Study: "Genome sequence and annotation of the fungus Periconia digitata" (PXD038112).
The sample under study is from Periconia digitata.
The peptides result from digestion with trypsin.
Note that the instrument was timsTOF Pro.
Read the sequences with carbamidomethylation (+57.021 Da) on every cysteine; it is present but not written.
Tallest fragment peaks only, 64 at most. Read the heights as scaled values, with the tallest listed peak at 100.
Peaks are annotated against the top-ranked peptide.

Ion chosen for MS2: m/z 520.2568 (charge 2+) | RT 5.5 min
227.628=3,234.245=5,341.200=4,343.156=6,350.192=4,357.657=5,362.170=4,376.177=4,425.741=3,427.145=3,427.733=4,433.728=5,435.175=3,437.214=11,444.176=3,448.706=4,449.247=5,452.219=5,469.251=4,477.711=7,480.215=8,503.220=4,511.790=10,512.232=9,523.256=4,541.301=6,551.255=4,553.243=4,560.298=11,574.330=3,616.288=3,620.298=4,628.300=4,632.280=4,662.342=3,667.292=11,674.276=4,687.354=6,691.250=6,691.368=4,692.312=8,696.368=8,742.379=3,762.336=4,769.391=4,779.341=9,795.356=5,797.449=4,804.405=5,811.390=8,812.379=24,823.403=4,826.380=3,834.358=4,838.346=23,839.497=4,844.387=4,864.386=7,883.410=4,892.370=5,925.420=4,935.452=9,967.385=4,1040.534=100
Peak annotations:
b3	343.16
y3	376.18
a4	452.22
b4	480.22
a5	523.26
b5	551.26
y5	560.30
b7-17	762.34
y7-17	795.36
y7	812.38
Best match: NLDHAIDNK
Confidence: 0.90
Molecular formula: C43H70N14O16
Calculated monoisotopic mass: 1038.5094 Da
Precursor mass error: -10.0 ppm
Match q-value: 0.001
Protein match: Polyadenylate-binding protein (PDIGIT_LOCUS3702, A0A9W4U8A2)
Protein positions: 144-152
Observed mass: 1038.499 Da